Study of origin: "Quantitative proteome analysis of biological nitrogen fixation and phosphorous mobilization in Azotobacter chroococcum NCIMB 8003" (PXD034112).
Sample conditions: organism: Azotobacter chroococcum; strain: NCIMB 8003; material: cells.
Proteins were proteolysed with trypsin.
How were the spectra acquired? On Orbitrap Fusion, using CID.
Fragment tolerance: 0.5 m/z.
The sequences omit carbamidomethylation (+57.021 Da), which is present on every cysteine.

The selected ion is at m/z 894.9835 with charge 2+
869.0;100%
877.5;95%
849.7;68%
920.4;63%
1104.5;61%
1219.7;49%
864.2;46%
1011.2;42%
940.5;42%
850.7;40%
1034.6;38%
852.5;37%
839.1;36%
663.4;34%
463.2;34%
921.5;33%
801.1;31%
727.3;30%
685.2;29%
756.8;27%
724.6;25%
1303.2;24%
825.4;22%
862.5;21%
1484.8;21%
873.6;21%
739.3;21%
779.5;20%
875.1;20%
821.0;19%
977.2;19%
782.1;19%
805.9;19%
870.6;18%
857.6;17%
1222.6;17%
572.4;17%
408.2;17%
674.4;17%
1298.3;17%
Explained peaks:
* 463.2 = y5
* 663.4 = y7 +SI
* 849.7 = y9 +AD
* 920.4 = y10 +A
* 1104.5 = y12 +AI
* 674.4 = y14++ +EN
* 685.2 = b6
* 940.5 = b9 +AIA
* 1484.8 = b15
* 739.3 = b7-NH3
* 852.5 = b8-NH3
* 850.7 = y9 isotope
* 921.5 = y10 isotope
Peptide: KIAEENAIAADSITGTGK
Estimated probability: 50%
Could also be: KIAEENALAADSITGTGK 50%
I/L variants: identical fragment masses.